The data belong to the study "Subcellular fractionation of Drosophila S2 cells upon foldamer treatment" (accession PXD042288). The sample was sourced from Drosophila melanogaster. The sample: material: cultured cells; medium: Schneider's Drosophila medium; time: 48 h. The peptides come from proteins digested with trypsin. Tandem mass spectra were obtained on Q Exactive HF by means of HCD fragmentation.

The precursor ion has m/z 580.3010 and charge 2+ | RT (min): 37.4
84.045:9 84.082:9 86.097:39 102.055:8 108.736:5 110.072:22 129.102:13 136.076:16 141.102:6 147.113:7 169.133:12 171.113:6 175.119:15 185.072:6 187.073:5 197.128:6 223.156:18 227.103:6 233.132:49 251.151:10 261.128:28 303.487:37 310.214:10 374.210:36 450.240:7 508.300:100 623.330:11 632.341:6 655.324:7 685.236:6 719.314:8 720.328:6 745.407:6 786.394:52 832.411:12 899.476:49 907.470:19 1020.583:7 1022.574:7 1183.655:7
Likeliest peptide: M(+15.99)LIYDPVHR
How sure: 99%
Modified residues: oxidation on M1; Chemical formula: C52H82N14O14S; Precursor error: +1.6 ppm; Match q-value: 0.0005; From protein: Cyclin-dependent kinase 1 (Cdk1, P23572); Precursor neutral mass: 1158.587 Da; Residues whose order the peaks leave open: M1-L2, P6-H8
Assigned peaks: 508.300: y_4, 786.394: y_6, 233.132: a_2, 899.476: y_7, 86.097: L/I immonium, 374.210: b_3, 261.128: b_2, 110.072: H immonium, 136.076: Y immonium, 175.119: y_1, 623.330: y_5, 310.214: b_3-64, 450.240: y_7^2, 197.128: b_2-64